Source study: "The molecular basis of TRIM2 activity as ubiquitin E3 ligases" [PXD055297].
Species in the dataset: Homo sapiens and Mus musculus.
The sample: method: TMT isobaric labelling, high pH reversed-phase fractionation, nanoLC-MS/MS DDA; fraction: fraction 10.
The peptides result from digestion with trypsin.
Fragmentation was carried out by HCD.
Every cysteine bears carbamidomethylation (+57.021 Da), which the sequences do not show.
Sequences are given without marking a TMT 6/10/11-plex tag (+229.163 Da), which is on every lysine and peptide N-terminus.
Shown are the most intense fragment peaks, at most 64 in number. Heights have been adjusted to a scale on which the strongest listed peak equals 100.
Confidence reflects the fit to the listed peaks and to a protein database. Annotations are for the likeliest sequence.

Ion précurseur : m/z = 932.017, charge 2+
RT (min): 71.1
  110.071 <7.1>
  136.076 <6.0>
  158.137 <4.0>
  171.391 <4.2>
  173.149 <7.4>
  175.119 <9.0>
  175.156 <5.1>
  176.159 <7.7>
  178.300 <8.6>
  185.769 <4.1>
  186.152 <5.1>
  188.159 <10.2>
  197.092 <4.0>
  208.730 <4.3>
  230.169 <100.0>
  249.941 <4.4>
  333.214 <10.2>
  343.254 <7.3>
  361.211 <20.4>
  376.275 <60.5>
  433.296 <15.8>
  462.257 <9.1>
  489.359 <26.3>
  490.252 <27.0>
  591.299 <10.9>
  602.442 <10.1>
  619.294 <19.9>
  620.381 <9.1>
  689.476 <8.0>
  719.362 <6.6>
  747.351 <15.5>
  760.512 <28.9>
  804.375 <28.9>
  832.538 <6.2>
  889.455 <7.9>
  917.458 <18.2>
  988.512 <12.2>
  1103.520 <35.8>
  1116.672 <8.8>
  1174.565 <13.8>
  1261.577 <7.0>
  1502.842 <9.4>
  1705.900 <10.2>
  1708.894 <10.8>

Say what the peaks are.
376.275 y1 +K
489.359 y2 +L
602.442 y3 +L
689.476 y4 +S
760.512 y5 +A
1116.672 y9
361.211 b1 +M
490.252 b2 +E
619.294 b3 +E
747.351 b4 +Q
804.375 b5 +G
917.458 b6 +L
1103.520 b8 +AD
1174.565 b9 +A
333.214 a1
462.257 a2
591.299 a3
719.362 a4
230.169 whole tag

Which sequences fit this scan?
MEEQGLADASLLK
P(correct): 99%
Could also be: -

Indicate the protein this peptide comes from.
Ataxin-10 (ATXN10, Q9UBB4, Homo sapiens), residues 439 to 451 (shared; other genes: 1).